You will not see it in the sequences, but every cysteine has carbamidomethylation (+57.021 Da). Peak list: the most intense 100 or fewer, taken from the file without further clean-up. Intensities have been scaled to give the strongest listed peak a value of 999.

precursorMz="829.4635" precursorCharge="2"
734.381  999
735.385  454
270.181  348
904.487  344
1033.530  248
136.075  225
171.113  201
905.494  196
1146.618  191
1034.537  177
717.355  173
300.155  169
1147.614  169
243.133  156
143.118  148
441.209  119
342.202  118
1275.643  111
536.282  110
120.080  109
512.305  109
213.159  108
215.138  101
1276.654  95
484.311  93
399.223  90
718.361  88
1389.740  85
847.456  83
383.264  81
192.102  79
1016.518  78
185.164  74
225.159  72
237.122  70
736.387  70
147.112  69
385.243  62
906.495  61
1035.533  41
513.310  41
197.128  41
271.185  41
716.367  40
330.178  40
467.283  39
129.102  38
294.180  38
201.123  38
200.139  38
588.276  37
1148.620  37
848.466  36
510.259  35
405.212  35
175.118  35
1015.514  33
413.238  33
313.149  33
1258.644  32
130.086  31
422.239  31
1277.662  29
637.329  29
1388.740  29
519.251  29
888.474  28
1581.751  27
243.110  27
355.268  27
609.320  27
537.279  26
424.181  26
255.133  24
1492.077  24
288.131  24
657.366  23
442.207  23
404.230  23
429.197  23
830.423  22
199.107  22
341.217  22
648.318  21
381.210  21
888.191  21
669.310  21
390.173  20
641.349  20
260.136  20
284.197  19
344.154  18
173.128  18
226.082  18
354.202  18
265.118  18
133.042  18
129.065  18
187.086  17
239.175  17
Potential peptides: {"GIVLEIEGLPTNQFK": "99%"}
Formula: C76H124N18O23
Calculated monoisotopic mass: 1656.9087 Da
Mass error: +2.3 ppm
Matched intensity: 78%
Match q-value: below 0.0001
Protein match: Ras GTPase-activating-like protein IQGAP1,Ras GTPase-activating-like protein IQGAP3,Ras GTPase-activating-like protein IQGAP2 (MEDL_30399, A0A8S3S8P5)
Location: 1347-1361
Neutral mass: 1656.912 Da
Assigned peaks: {"734.381": "y6", "735.385": "y6 iso1", "270.181": "b3", "904.487": "y8", "1033.530": "y9", "171.113": "b2", "905.494": "y8 iso1", "1146.618": "y10", "1034.537": "y9 iso1", "717.355": "y6-NH3", "300.155": "internal-IEG", "1147.614": "y10 iso1", "243.133": "internal-LE", "143.118": "a2", "441.209": "internal-PTNQ", "342.202": "internal-VLE", "1275.643": "y11", "536.282": "y4", "120.080": "imm(F)", "512.305": "b5", "213.159": "internal-IV", "215.138": "internal-LE-CO", "1276.654": "y11 iso1", "484.311": "a5", "718.361": "y6-NH3 iso1", "383.264": "b4", "185.164": "internal-IV-CO", "736.387": "y6 iso2", "147.112": "y1", "906.495": "y8 iso2", "1035.533": "y9 iso2", "513.310": "b5 iso1", "271.185": "b3 iso1", "716.367": "y6-H2O", "129.102": "y1-H2O", "294.180": "y2", "588.276": "internal-PTNQF", "1148.620": "y10 iso2", "405.212": "y3-NH3", "1015.514": "y9-H2O", "413.238": "internal-IEGL", "313.149": "internal-PTN", "130.086": "y1-NH3", "422.239": "y3", "1277.662": "y11 iso2", "637.329": "y5", "1388.740": "y12", "519.251": "y4-NH3", "243.110": "internal-NQ", "355.268": "a4", "404.230": "y3-H2O", "429.197": "internal-EIEG", "199.107": "internal-PT", "344.154": "internal-TNQ"}

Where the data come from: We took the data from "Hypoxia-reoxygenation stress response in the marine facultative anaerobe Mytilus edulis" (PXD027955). The specimen is from Mytilus edulis. Experimental condition: material: digestive gland mitochondria; extract: phosphoprotein enrichment; treatment: normoxic control. Digestion protease: trypsin. Mass spectrometer: Q Exactive.